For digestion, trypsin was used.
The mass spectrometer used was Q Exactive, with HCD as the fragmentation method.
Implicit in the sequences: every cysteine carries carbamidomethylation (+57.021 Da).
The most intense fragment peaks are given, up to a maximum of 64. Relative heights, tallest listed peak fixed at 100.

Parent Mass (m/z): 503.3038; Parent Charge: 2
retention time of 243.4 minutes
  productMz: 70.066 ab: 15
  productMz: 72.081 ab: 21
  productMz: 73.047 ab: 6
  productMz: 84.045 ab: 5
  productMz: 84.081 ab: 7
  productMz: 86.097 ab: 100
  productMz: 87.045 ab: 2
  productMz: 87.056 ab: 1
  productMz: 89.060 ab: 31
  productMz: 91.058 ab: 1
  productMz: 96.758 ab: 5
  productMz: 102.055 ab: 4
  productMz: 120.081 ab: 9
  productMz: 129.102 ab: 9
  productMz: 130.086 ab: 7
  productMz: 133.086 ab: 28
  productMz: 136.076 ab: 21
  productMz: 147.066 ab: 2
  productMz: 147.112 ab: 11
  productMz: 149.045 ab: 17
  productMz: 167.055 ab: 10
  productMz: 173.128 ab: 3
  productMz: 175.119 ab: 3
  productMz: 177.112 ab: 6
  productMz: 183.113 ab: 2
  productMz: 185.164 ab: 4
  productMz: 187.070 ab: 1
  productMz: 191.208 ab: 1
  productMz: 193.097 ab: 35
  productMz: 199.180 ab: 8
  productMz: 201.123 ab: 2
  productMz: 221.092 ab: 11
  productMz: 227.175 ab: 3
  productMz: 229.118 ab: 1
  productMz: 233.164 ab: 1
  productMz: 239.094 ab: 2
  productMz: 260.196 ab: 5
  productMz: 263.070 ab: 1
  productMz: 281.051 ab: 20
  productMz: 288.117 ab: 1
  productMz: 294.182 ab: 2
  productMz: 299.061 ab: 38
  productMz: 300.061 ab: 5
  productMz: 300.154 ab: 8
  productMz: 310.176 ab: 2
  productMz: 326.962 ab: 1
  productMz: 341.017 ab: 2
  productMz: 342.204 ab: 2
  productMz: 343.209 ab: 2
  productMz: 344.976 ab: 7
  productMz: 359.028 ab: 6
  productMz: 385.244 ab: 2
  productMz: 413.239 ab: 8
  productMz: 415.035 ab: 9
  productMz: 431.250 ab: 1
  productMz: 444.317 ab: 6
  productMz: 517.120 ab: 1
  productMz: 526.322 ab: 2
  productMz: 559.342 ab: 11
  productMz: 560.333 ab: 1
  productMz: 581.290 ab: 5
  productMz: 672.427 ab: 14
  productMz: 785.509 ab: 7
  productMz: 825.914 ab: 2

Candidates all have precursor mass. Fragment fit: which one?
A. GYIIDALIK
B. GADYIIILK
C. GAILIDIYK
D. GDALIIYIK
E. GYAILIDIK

A, which is GYIIDALIK. Matches (b and y ions) = 7 for A, 2 for B, 2 for C, 2 for D and 4 for E.

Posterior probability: 99%
Matched peaks:
84.081 Imm-K-NH3
86.097 Imm-L/I
129.102 y1-H2O
130.086 y1-NH3
136.076 Imm-Y
147.112 y1
187.070 int. DA
193.097 a2
199.180 int. II-CO
201.123 int. ID-CO
221.092 b2
227.175 int. II
229.118 int. ID
260.196 y2
300.154 int. IDA
413.239 int. IIDA
444.317 y4
559.342 y5
672.427 y6
785.509 y7